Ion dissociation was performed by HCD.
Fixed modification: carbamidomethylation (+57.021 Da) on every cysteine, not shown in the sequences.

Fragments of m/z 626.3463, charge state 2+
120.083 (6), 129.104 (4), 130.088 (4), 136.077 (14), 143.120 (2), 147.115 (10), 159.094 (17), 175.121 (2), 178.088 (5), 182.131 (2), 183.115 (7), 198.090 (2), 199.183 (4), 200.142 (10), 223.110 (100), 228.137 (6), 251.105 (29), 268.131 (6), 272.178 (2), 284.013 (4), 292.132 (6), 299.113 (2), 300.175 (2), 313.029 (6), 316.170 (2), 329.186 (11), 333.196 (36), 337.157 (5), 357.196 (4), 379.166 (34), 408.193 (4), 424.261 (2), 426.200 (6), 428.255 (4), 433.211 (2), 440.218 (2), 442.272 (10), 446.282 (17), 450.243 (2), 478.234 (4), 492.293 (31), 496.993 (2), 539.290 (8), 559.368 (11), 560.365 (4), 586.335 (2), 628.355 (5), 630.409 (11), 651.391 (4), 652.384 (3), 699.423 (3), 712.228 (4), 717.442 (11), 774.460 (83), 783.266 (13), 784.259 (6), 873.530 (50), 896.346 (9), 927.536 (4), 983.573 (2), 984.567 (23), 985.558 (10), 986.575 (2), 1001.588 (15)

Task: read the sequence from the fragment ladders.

In neutral form, the 2+ precursor at m/z 626.3463 has a mass of 1250.678 Da.

y ladder from the C-terminus, baseline water + proton = 19.018:
y1 147.115: +128.097 = K
y2 333.196: +186.081 = W
y3 446.282: +113.086 = L/I
y4 559.368: +113.086 = L/I
y5 630.409: +71.041 = A
y6 717.442: +87.033 = S
y7 774.460: +57.018 = G
y8 873.530: +99.070 = V
y9 1001.588: +128.058 = Q
From the final y ion to the full peptide (MH+): 250.10 = a gap consistent with S + Y

The b ladder begins at 1.007 (a proton) and is read from the N-terminus:
b2 251.105: +250.098 = a gap consistent with S + Y
b3 379.166: +128.061 = Q
b4 478.234: +99.068 = V

From these steps alone: [gap 250.098]QVGSALLWK. Mass does not tell L from I, so L stands for either.

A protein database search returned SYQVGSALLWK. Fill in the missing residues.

250.098 Da is SY, whose residues add up to 250.095.
Calculated mass 1250.666 Da; observed 1250.678 Da.

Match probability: 99%
What each peak is:
y1-H2O 129.10
y1-NH3 130.09
Y immonium 136.08
y1 147.12
W immonium 159.09
internal-QV-CO 200.14
a2 223.11
internal-QV 228.14
b2 251.11
internal-LW-CO 272.18
internal-YQ 292.13
internal-LW 300.18
y2-NH3 316.17
internal-GSAL 329.19
y2 333.20
b3 379.17
y3 446.28
a4 450.24
b4 478.23
y9-H2O²⁺ 492.29
y4 559.37
y5 630.41
y6-H2O 699.42
y6 717.44
y7 774.46
y8 873.53
y9-H2O 983.57
y9-NH3 984.57
y9 1001.59